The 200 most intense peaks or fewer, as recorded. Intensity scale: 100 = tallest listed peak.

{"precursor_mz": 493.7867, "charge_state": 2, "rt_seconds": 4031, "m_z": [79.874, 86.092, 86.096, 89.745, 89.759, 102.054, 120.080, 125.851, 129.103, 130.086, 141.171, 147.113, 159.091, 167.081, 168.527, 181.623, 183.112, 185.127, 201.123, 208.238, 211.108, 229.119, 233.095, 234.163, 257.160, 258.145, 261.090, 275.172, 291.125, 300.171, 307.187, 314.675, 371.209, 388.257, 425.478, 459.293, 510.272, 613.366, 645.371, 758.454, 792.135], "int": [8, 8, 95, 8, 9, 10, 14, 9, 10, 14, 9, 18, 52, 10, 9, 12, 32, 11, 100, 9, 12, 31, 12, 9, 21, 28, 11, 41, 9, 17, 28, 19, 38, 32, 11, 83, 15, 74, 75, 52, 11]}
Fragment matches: 86.096 = Imm-L/I, 102.054 = a1+, 129.103 = y1-H2O+, 130.086 = y1-NH3+, 147.113 = y1+, 159.091 = Imm-W, 185.127 = internal AI, 201.123 = a2+, 211.108 = b2-H2O+, 229.119 = b2+, 257.160 = y2-H2O+, 258.145 = y2-NH3+, 275.172 = y2+, 300.171 = internal LW, 314.675 = y5-NH3++, 371.209 = internal LWA, 388.257 = y3+, 459.293 = y4+, 510.272 = b4-H2O+, 645.371 = y5+, 758.454 = y6+
Interpretation: EVLWAIQK [confident]
Mods: none | Error: -0.8 ppm | Bonds covered: 6 of 7 | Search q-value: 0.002

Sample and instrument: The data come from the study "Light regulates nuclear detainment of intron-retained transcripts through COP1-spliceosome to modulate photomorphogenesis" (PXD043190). The biological source of the sample is Arabidopsis thaliana. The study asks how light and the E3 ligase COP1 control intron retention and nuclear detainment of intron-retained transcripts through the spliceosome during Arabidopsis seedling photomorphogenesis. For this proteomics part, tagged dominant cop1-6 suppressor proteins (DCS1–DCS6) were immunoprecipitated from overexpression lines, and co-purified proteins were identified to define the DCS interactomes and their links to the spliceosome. Conditions of this sample: genotype: DCS3 overexpression (HA tag); treatment: immunoprecipitation bait DCS3 (HA tag). Peptides were generated by digestion with trypsin. Peptides were fragmented with HCD and the spectra were recorded on Orbitrap Fusion.